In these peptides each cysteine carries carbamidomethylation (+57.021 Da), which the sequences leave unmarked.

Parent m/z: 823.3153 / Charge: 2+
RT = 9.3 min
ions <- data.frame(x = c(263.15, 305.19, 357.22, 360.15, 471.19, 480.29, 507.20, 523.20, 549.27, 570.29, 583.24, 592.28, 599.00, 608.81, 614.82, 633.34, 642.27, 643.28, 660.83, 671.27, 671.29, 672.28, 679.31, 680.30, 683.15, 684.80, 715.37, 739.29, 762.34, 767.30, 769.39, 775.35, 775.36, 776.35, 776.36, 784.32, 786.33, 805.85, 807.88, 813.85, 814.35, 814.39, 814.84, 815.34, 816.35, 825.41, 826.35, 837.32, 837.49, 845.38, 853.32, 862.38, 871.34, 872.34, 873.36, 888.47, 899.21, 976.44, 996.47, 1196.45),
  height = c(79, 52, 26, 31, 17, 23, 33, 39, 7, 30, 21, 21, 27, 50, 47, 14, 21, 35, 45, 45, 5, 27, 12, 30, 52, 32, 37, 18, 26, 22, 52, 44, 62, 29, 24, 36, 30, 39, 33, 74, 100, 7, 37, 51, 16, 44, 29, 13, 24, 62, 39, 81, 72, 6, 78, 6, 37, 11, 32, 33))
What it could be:
1. FDEDYNSPSGDDER: fairly confident, 85%
Modified residues: none | Calculated mass: 1644.6176 Da | Precursor error: -0.9 ppm | Backbone bonds with an ion: 5 of 13 | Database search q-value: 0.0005 | From protein: Beta-glucan synthesis-associated protein SKN1 (SKN1, P33336) | Measured neutral mass: 1644.616 Da | Peptide ends: one end was not made by the enzyme | Order taken from the database: F1-D2, E3-D4, P8-R14
Assignments:
- b_2, 263.15
- b_4, 507.20
- y_10++, 570.29
- a_5, 642.27
- b_6-NH3, 767.30
- y_7, 775.36
- y_7 M+1, 776.35
- b_6, 784.32
- precursor-H2O++, 814.35
- b_7-H2O, 853.32
- y_8, 862.38
- b_7, 871.34
- b_7 M+1, 872.34
- y_9, 976.44

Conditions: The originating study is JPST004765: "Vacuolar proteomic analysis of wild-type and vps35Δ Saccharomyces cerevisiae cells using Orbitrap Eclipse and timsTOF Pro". The material is from Saccharomyces cerevisiae. Vacuoles isolated from stationary-phase yeast cells; label-free LC-MS/MS acquired on Orbitrap Eclipse and timsTOF Pro for cross-validation. Sample conditions: strain: BY4741; material: isolated vacuoles; genotype: vps35 deletion; time: stationary phase. Digest: trypsin. MS2 resolution: low (0.5 m/z tolerance).